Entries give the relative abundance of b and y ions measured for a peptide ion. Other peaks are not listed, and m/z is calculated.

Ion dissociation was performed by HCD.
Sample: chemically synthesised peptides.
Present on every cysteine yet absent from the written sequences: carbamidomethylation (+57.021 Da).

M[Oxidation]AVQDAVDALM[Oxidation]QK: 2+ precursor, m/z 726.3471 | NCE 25
147.11(3) <y1>
219.08(48) <b2>
275.17(7) <y2>
318.15(100) <b3>
361.18(1) <y6²⁺>
410.72(1) <y7²⁺>
422.21(22) <y3>
446.21(15) <b4>
535.29(10) <y4>
561.23(13) <b5>
567.78(5) <y10²⁺>
606.33(17) <y5>
617.31(9) <y11²⁺>
632.27(10) <b6>
652.83(1) <y12²⁺>
721.35(41) <y6>
731.34(10) <b7>
820.42(23) <y7>
846.37(4) <b8>
891.46(21) <y8>
917.40(3) <b9>
1006.49(36) <y9>
1030.49(4) <b10>
1134.55(47) <y10>
1177.52(2) <b11>
1233.61(15) <y11>
1304.65(2) <y12>

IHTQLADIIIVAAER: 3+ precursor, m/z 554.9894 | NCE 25
175.12(4) <y1>
251.15(2) <b2>
273.16(8) <y5²⁺>
304.16(7) <y2>
329.70(11) <y6²⁺>
332.69(2) <b6²⁺>
375.20(32) <y3>
386.24(3) <y7²⁺>
390.21(11) <b7²⁺>
446.24(76) <y4>
446.75(30) <b8²⁺>
480.26(3) <b4>
503.29(34) <b9²⁺>
545.30(95) <y5>
559.83(17) <b10²⁺>
593.34(9) <b5>
609.37(4) <b11²⁺>
658.39(100) <y6>
664.38(4) <b6>
771.47(24) <y7>
779.40(57) <b7>
892.49(85) <b8>
999.58(2) <y9>
1005.57(60) <b9>
1118.66(12) <b10>

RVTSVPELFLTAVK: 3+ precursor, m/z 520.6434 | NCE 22
147.11(2) <y1>
246.18(1) <y2>
272.17(1) <b5²⁺>
317.22(2) <y3>
320.69(4) <b6²⁺>
339.71(5) <y6²⁺>
385.21(4) <b7²⁺>
396.25(6) <y7²⁺>
418.27(6) <y4>
441.76(8) <b8²⁺>
444.26(9) <b4>
509.30(100) <y9²⁺>
515.29(4) <b9²⁺>
531.35(11) <y5>
543.32(72) <b5>
558.84(1) <y10²⁺>
571.83(1) <b10²⁺>
622.36(2) <b11²⁺>
678.42(24) <y6>
707.41(1) <b13²⁺>
769.42(22) <b7>
791.50(12) <y7>
882.50(7) <b8>
920.55(6) <y8>
1017.60(10) <y9>
1029.57(1) <b9>

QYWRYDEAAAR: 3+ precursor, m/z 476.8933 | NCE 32
175.12(31) <y1>
194.62(2) <y4²⁺>
246.16(18) <y2>
292.13(2) <b2>
317.19(41) <y3>
388.23(46) <y4>
399.19(3) <b5²⁺>
476.24(63) <y8²⁺>
517.27(40) <y5>
569.28(100) <y9²⁺>
627.78(1) <b10²⁺>
632.30(13) <y6>
634.31(2) <b4>
650.81(30) <y10²⁺>
795.36(13) <y7>
797.37(2) <b5>

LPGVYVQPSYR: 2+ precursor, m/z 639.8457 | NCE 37
175.12(18) <y1>
211.14(14) <b2>
268.17(24) <b3>
338.18(4) <y2>
367.23(6) <b4>
425.21(3) <y3>
522.27(65) <y4>
530.30(2) <b5>
583.30(6) <y10²⁺>
650.33(39) <y5>
749.39(60) <y6>
757.42(1) <b7>
912.46(100) <y7>
1011.53(20) <y8>
1068.55(74) <y9>
1165.60(15) <y10>

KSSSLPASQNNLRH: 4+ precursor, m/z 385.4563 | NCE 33
156.08(100) <y1>
213.13(2) <y3²⁺>
216.13(12) <b2>
303.17(9) <b3>
312.18(35) <y2>
327.18(7) <y5²⁺>
346.18(39) <y9³⁺>
390.20(96) <b4>
391.21(25) <y6²⁺>
425.26(28) <y3>
434.72(56) <y7²⁺>
470.24(45) <y8²⁺>
503.28(49) <b5>
518.77(61) <y9²⁺>
539.30(26) <y4>
653.35(56) <y5>
781.41(19) <y6>
868.44(47) <y7>
939.48(27) <y8>

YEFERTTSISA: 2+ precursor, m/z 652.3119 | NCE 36
177.09(100) <y2>
293.11(43) <b2>
440.18(3) <b3>
725.33(11) <b5>
735.40(10) <y7>
826.37(4) <b6>
864.44(13) <y8>
927.42(12) <b7>
1011.51(74) <y9>
1014.45(92) <b8>
1127.54(20) <b9>
1140.55(17) <y10>
1214.57(2) <b10>

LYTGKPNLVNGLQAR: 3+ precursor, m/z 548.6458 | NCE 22
175.12(1) <y1>
244.15(1) <y4²⁺>
246.16(1) <y2>
277.15(15) <b2>
329.69(3) <y6²⁺>
374.21(3) <y3>
378.20(2) <b3>
379.22(1) <y7²⁺>
444.25(3) <b8²⁺>
487.30(1) <y4>
493.79(3) <b9²⁺>
541.31(2) <y10²⁺>
544.32(6) <y5>
550.81(1) <b10²⁺>
563.32(1) <b5>
579.32(1) <b11²⁺>
605.36(1) <y11²⁺>
633.87(9) <y12²⁺>
635.86(1) <b12²⁺>
658.36(25) <y6>
684.39(100) <y13²⁺>
699.89(1) <b13²⁺>
757.43(6) <y7>
765.92(16) <y14²⁺>
774.41(1) <b7>
887.50(7) <b8>
986.57(2) <b9>
1081.61(3) <y10>
1157.63(1) <b11>

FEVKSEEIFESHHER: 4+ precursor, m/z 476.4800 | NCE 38
175.12(100) <y1>
221.11(8) <y3²⁺>
277.12(48) <b2>
289.64(34) <y4²⁺>
304.16(31) <y2>
333.16(28) <y5²⁺>
397.68(15) <y6²⁺>
438.20(4) <y10³⁺>
441.22(99) <y3>
471.21(45) <y7²⁺>
509.91(6) <y12³⁺>
527.76(19) <y8²⁺>
555.28(7) <b9²⁺>
578.28(41) <y4>
591.31(14) <b5>
592.28(13) <y9²⁺>
700.32(21) <y11²⁺>
764.36(8) <y12²⁺>
794.35(48) <y6>
849.40(4) <b7>
941.42(63) <y7>
962.48(4) <b8>
1054.51(12) <y8>
1183.55(8) <y9>

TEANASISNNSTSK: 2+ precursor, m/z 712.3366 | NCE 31
147.11(5) <y1>
231.10(100) <b2>
234.14(8) <y2>
302.13(31) <b3>
335.19(8) <y3>
416.18(11) <b4>
422.22(12) <y4>
487.21(20) <b5>
536.27(17) <y5>
574.25(4) <b6>
650.31(10) <y6>
687.33(2) <b7>
737.34(58) <y7>
850.43(25) <y8>
937.46(61) <y9>
1008.50(21) <y10>
1089.48(1) <b11>
1122.54(14) <y11>
1193.58(16) <y12>

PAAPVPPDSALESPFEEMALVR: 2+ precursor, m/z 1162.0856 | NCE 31
169.10(9) <b2>
175.12(6) <y1>
240.13(26) <b3>
337.19(16) <b4>
436.26(20) <b5>
533.31(3) <b6>
589.35(3) <y5>
718.39(2) <y6>
745.39(2) <b8>
944.46(100) <y17²⁺>
1042.52(3) <y19²⁺>
1091.56(6) <y9>
1178.59(8) <y10>
1307.63(4) <y11>
1420.71(4) <y12>
1578.78(7) <y14>
1693.81(3) <y15>
1790.86(2) <y16>
1887.92(15) <y17>

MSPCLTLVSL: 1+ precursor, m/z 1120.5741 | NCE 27
476.16(12) <b4>
589.25(24) <b5>
690.29(42) <b6>
803.38(57) <b7>
902.45(100) <b8>
989.48(14) <b9>